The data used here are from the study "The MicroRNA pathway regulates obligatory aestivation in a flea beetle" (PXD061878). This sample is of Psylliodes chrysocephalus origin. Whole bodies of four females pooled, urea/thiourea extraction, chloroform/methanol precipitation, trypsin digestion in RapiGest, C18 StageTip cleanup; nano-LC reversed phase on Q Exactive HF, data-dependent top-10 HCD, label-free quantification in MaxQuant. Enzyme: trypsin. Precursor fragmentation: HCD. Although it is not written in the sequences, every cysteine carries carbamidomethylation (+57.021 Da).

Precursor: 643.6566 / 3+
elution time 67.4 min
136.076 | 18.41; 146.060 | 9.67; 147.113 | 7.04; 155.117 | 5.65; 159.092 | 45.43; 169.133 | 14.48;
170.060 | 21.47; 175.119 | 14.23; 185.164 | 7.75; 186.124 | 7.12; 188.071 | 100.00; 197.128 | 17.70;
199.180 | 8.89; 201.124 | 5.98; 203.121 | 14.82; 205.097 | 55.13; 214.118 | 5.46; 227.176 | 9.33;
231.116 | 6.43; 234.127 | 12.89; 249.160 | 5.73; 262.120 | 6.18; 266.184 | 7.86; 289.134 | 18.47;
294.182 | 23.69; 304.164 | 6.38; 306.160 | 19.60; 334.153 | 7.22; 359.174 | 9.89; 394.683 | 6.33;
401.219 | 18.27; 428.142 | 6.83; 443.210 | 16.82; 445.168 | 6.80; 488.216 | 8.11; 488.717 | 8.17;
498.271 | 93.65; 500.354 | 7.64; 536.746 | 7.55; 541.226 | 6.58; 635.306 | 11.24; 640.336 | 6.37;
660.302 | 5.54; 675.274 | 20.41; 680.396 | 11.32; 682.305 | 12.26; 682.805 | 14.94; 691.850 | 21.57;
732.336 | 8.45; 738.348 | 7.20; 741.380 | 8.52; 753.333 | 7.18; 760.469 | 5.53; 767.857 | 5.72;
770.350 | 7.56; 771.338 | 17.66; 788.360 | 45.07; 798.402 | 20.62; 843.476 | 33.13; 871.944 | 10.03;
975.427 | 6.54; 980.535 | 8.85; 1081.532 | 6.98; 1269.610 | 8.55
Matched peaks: imm W 159.092; y1 175.119; a2 306.160; b2 334.153; y4 500.354; y10(2+) 635.306; y11(2+) 691.850; y12(2+) 741.380; y13(2+) 798.402; y7 843.476; y14(2+) 871.944; y8 980.535; y10 1269.610
Likeliest peptide: WFNVLCEHPMDVIIR
Certainty: 99%
Modified residues: only the fixed ones
Error: +2.2 ppm
Intensity explained: 22%
Backbone bonds with an ion: 9 of 14
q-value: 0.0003
Neutral mass: 1927.948 Da